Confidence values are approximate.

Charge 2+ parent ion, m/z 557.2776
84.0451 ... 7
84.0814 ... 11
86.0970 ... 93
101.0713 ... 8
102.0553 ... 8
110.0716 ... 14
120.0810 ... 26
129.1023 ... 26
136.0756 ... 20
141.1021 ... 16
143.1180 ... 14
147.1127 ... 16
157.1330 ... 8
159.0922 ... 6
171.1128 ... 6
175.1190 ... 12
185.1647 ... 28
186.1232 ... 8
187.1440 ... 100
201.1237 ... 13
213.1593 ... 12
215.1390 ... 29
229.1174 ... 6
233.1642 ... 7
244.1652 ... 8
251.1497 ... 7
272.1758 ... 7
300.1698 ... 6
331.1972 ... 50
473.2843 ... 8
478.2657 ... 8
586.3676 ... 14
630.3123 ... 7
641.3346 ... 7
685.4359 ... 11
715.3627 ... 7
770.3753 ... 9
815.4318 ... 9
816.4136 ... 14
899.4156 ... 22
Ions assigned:
mz,ion
147.1127,y1 +K
331.1972,y3 +PS
478.2657,y4 +F
641.3346,y5 +Y
770.3753,y6 +E
899.4156,y7 +E
215.1390,b2 +TL
129.1023,y1-H2O
187.1440,a2
84.0451,E-H2O immonium
84.0814,K-NH3 immonium
86.0970,L/I immonium
102.0553,E immonium
120.0810,F immonium
136.0756,Y immonium
Best match: TLEEYFPSK
Match confidence: 99%
PTMs: none
Error: +1.5 ppm
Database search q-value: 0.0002
Order taken from the database: T1-L2, P7-S8

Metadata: enzyme=trypsin.